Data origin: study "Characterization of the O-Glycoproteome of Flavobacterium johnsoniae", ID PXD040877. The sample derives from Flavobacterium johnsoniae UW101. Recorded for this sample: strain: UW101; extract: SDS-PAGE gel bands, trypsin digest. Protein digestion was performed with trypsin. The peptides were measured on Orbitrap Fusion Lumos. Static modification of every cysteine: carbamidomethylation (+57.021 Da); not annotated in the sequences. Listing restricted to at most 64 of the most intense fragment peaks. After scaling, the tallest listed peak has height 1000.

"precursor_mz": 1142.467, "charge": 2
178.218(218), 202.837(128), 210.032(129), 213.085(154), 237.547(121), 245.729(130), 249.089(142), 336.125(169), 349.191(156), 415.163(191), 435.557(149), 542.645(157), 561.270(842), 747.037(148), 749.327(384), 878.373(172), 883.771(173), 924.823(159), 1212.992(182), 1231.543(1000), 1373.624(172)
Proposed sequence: M[Oxidation]TSGDQQM[Oxidation]AAPQQEGMPDMAK
Confidence: 90%
Molecular formula: C89H146N26O36S4; Intensity explained: 67%; Bond coverage: 8 of 20; Species: Flavobacterium johnsoniae; Order taken from the database: M1-T2, G4-M8, P11-Q13, G15-M16, P17-D18, M19-K21
Peak assignments: 349.191 is y3+ +MAK | 561.270 is y5+ +PD | 749.327 is y7+ +GM | 878.373 is y8+ +E | 1231.543 is y11+ +PQQ | 1373.624 is y13+ +AA | 249.089 is b2+ +M[Oxidation]T | 336.125 is b3+ +S | 213.085 is internal PD | 415.163 is internal EGMP